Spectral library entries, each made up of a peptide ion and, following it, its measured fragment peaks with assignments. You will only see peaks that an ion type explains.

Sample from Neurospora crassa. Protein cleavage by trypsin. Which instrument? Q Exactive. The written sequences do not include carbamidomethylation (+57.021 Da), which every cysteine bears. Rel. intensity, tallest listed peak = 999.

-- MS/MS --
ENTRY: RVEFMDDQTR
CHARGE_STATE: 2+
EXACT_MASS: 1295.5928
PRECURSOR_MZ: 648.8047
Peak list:
102.055 | 277 = immonium E; 104.053 | 71 = immonium M; 112.087 | 233 = immonium R-NH3; 120.081 | 196 = immonium F; 157.109 | 189 = y1-H2O;
158.093 | 312 = y1-NH3; 175.120 | 999 = y1; 228.183 | 93 = a2; 239.151 | 194 = b2-NH3; 259.141 | 217 = y2-NH3;
276.170 | 94 = y2; 385.218 | 218 = b3; 404.226 | 786 = y3; 519.252 | 420 = y4; 532.293 | 94 = b4;
640.291 | 463 = p-NH3++; 646.299 | 70 = b5-NH3; 663.333 | 84 = b5; 761.322 | 94 = b6-NH3; 765.320 | 68 = y6;
778.362 | 421 = b6; 876.352 | 286 = b7-NH3; 893.380 | 672 = b7; 912.387 | 258 = y7; 1021.441 | 102 = b8;
1041.421 | 234 = y8; 1140.507 | 66 = y9
Probability correct: 99%